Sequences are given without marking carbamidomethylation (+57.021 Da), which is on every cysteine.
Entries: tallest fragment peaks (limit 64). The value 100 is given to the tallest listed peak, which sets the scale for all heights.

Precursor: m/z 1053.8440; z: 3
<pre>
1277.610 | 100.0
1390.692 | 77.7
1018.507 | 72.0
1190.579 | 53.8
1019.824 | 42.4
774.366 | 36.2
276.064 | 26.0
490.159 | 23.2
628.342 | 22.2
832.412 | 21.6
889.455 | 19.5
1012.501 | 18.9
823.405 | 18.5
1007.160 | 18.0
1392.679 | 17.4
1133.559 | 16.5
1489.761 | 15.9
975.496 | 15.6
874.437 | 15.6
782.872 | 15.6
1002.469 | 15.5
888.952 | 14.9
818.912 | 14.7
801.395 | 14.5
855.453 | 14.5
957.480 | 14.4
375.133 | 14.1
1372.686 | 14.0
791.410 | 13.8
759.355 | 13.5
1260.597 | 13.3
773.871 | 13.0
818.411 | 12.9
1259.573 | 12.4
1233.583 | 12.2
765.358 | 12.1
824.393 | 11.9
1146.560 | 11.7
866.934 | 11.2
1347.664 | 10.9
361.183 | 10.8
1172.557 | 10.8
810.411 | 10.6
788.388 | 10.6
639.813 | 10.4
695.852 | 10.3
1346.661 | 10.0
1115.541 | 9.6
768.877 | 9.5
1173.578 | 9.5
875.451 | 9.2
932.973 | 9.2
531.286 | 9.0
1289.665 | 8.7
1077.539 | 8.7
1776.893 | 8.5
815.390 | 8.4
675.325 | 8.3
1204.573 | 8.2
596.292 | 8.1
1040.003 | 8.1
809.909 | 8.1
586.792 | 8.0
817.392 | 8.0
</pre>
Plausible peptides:
  CDVDIRKDLYANTVLSGGTTMYPDIADR (90%)
Modifications: only the fixed ones
Theoretical neutral mass: 3158.5012 Da
Precursor error: +2.8 ppm
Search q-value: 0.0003
Protein match: Cytoskeletal beta-actin (Actb, O89054)
Location: 94-121
Observed mass: 3158.510 Da
Stretches of unproven order: C1-D2, I5-R6, K7-D8, N12-T13, S16-T19, T20-I25, A26-R28
Fragment ions: 361.183: y3, 276.064: b2, 375.133: b3, 490.159: b4, 759.355: b6, 1002.469: b8, 1115.541: b9, 639.813: b10^2, 675.325: b11^2, 782.872: b13^2, 832.412: b14^2, 1776.893: b15, 888.952: b15^2, 1040.003: b19^2, 1260.597: b10-H2O, 773.871: b13-H2O^2, 774.366: b13-NH3^2, 823.405: b14-H2O^2, 1277.610: b23-NH3^2, 889.455: b15^2 iso1

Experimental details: The sample was taken from Mus musculus. Forebrain lysate co-immunoprecipitated with Ythdf2 antibody or IgG on Protein A/G Dynabeads; SDS-PAGE, in-gel reduction, alkylation and trypsin/Lys-C digestion; C18 cleanup; nanoLC (PepMap C18, 50 cm) on a Q Exactive Plus. Sample details: strain: C57BL/6; material: forebrain; time: postnatal day 0; genotype: wild type; treatment: Ythdf2 antibody pull-down; extract: co-immunoprecipitation, in-gel digest. Proteolysis: trypsin. Instrument used: Q Exactive Plus. Fragmentation used: HCD.